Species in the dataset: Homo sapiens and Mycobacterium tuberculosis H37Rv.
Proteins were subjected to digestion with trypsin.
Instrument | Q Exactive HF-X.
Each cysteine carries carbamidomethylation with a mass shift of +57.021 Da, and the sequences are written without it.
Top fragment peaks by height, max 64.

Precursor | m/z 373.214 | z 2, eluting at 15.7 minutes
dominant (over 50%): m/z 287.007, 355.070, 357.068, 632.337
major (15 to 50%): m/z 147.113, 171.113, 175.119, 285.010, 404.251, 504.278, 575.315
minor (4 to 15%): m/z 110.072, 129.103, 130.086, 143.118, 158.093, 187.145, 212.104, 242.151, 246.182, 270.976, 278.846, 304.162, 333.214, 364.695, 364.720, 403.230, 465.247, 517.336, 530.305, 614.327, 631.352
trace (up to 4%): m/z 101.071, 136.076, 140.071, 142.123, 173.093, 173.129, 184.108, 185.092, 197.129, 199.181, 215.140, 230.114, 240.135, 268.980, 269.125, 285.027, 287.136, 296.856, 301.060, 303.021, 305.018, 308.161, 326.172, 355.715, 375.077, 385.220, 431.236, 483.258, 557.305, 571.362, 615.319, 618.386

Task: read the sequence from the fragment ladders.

The neutral mass of the precursor (m/z 373.214, 2+) is 744.413 Da.

Reading the y ions from the C-terminus, with water plus a proton (19.018) as the start:
y1 175.119: +156.101 = R
y2 304.162: +129.043 = E
y3 403.230: +99.068 = V
y4 504.278: +101.048 = T
y5 575.315: +71.037 = A
y6 632.337: +57.022 = G
Step from the final y ion to the whole peptide (MH+): 113.08 = L/I

b ladder from the N-terminus, baseline proton = 1.007:
b2 171.113: +170.106 = a gap (could be A + V, or G + L/I, in either order)
b3 242.151: +71.038 = A

The peptide that matches is LGATVER, with a calculated mass of 744.413 Da. Note that the steps do not separate L from I.

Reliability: 0.99
Marked peaks:
632.337,y6
575.315,y5
171.113,b2
175.119,y1
504.278,y4
614.327,y6-H2O
403.230,y3
143.118,a2
158.093,y1-NH3
304.162,y2
212.104,int(GAT-H2O)
242.151,b3
308.161,y6-NH3(2+)
557.305,y5-H2O
230.114,int(GAT)
385.220,y3-H2O
287.136,y2-NH3